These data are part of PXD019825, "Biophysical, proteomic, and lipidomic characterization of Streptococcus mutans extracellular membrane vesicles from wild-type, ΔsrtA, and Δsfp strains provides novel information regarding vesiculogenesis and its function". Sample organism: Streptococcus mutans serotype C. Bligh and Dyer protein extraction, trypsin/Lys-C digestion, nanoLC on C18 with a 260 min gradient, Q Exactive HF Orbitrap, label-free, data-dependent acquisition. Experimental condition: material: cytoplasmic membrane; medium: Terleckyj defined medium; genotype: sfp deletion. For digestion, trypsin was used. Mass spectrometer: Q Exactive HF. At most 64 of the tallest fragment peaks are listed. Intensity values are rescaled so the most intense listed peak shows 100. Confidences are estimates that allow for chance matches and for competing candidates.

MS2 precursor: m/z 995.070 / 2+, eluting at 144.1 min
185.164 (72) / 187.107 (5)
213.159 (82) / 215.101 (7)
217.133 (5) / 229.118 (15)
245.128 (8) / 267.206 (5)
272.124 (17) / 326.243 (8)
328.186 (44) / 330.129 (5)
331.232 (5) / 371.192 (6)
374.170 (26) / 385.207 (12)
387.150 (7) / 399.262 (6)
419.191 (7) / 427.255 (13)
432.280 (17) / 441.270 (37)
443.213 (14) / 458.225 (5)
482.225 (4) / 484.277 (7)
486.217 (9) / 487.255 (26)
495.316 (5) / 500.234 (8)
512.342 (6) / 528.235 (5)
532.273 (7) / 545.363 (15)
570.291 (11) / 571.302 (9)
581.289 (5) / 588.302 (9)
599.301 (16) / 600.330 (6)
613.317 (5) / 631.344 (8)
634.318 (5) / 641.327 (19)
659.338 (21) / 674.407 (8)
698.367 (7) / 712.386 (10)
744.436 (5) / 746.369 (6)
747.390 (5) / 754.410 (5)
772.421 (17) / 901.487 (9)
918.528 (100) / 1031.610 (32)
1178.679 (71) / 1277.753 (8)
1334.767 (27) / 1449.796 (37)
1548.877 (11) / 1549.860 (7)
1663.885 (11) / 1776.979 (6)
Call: IVLDVDGVFLPFELTAIK, probability 0.99
Modified residues: none
Calculated monoisotopic mass: 1988.1234 Da
Intensity explained: 79%
Bond coverage: 13 of 17
Source protein: Preprotein translocase subunit YajC (yajC, A0AAX1K299)
Position in protein: 63-80
Precursor neutral mass: 1988.125 Da
Peaks accounted for:
a2+	185.164
internal-DV-CO	187.107
b2+	213.159
internal-DV	215.101
internal-PF-CO	217.133
internal-LD	229.118
internal-PF	245.128
internal-VDG	272.124
b3+	326.243
internal-VLD	328.186
internal-DVD	330.129
y3+	331.232
internal-VDGV	371.192
internal-PFE	374.170
internal-DVDG	387.150
internal-LTAI	399.262
internal-DGVF	419.191
internal-VLDV	427.255
y4+	432.280
b4+	441.270
internal-LDVD	443.213
internal-LPFE	487.255
y5+	545.363
internal-PFELT	588.302
internal-PFELTA	659.338
y6+	674.407
b7+	712.386
y8+	918.528
y9+	1031.610
y10+	1178.679
y11+	1277.753
y12+	1334.767
y13+	1449.796
y14+	1548.877
y15+	1663.885
y16+	1776.979